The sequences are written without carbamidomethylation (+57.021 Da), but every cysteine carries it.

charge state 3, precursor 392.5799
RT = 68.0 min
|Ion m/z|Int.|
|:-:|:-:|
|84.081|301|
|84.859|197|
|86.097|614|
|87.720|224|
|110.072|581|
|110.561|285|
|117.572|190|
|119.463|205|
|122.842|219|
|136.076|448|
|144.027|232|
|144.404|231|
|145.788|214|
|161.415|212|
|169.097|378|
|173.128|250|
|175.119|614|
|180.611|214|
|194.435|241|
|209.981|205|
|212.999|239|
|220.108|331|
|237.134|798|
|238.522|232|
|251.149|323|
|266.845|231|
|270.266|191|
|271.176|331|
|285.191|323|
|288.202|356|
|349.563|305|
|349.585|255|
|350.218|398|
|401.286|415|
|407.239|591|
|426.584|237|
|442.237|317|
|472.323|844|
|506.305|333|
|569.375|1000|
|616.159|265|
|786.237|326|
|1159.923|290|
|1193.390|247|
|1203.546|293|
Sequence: VHLGVTPAILR
Confidence: 0.99
Theoretical neutral mass: 1174.7186 Da | Error: -0.6 ppm | Protein: Tripeptidyl-peptidase 1 (TPP1, A0A671XFY0) | Protein positions: 205-215 | Taxon: Sparus aurata | Precursor neutral mass: 1174.718 Da | Stretches of unproven order: V1-H2
Peak identities:
imm(L/I): 86.097
imm(H): 110.072
int PA: 169.097
y_1: 175.119
b_2: 237.134
int HL: 251.149
y_2-NH3: 271.176
y_5 2+: 285.191
y_2: 288.202
b_3: 350.218
y_3: 401.286
b_4: 407.239
y_4: 472.323
b_5: 506.305
y_5: 569.375

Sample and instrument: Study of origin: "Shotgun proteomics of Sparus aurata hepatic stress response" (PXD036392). Material from Sparus aurata was analysed. Conditions of this sample: material: liver; trial: net handling; time: 45 days. Proteins were proteolysed with trypsin. Data were collected on Q Exactive.